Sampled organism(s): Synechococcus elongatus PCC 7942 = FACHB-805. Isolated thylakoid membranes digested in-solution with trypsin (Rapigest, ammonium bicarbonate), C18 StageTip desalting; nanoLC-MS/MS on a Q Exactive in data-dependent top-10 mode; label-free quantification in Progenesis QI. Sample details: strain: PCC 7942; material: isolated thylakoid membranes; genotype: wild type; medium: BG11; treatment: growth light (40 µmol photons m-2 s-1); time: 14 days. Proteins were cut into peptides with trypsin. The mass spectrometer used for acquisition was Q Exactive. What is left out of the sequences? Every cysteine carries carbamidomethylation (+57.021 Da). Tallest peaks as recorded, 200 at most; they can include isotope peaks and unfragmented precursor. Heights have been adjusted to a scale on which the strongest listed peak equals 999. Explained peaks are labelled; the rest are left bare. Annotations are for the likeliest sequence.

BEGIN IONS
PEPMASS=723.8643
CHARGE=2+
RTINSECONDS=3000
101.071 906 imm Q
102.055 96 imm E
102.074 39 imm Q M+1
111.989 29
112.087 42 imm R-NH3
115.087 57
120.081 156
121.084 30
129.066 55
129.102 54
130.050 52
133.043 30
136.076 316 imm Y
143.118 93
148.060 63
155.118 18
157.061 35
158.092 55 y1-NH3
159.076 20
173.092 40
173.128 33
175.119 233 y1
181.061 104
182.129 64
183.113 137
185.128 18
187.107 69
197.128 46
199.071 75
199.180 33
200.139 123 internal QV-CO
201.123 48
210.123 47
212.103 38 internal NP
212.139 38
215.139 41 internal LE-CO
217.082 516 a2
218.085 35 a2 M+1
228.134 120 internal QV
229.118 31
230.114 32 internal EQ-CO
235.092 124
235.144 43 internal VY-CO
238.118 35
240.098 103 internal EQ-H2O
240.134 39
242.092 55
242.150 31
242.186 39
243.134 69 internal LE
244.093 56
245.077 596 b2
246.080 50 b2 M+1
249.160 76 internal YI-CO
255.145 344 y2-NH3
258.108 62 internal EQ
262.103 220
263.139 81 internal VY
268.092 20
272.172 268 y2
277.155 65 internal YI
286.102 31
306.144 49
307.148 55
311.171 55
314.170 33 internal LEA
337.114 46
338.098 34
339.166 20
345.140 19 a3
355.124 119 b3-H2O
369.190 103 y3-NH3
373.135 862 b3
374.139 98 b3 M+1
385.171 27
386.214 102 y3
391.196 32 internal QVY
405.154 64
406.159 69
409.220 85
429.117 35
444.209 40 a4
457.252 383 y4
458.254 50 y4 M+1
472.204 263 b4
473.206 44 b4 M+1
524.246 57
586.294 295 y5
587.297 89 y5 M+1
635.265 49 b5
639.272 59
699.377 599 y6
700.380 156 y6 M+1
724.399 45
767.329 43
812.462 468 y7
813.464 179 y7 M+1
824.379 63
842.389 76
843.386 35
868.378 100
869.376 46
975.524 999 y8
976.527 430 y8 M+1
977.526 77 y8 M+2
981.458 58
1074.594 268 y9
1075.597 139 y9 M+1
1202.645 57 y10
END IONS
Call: DEQVYILEANPR
Estimated probability: 0.99
Modifications: none
Error: -0.7 ppm
Share of listed intensity explained: 76%
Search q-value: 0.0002
Source protein: Carbamoyl phosphate synthase large chain (carB, Q31QC6)
Neutral mass: 1445.714 Da
Order not fixed by the main ion series: D1-E2